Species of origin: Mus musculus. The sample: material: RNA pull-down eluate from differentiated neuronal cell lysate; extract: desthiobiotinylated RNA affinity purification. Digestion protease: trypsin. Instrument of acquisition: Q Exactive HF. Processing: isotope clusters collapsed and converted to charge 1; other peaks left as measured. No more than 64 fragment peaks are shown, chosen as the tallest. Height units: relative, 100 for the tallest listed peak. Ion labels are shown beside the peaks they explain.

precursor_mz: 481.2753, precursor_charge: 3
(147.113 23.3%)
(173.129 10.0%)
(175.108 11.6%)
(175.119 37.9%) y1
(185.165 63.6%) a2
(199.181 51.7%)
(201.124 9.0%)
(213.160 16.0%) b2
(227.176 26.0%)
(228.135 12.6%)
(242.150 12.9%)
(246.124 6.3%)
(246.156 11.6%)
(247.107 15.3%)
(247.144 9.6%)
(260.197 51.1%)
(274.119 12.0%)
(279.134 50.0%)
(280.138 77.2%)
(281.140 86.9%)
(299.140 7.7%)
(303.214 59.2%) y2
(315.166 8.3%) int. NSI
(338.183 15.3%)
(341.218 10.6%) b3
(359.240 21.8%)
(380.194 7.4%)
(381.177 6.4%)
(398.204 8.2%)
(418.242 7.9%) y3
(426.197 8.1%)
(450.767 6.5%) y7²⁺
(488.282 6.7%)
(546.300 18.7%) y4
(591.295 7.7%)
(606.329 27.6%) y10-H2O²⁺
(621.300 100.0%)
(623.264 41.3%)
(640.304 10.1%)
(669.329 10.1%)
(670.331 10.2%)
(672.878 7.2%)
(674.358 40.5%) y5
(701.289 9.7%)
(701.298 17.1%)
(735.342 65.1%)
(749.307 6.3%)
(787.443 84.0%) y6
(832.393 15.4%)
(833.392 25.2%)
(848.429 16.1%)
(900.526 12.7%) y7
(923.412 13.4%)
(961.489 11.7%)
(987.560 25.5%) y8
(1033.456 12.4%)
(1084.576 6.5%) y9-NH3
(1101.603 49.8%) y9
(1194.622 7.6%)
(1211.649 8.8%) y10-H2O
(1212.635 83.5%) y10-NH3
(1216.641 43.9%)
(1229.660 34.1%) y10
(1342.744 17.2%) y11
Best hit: VLQNSILQQDKR
Probability correct: 99%
Chemical formula: C61H108N20O20
Share of listed intensity explained: 38%
Bond coverage: 11 of 11
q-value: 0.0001
Protein match: A-kinase anchor protein 7 isoform gamma (Akap7, Q7TN79)
Taxon: Mus musculus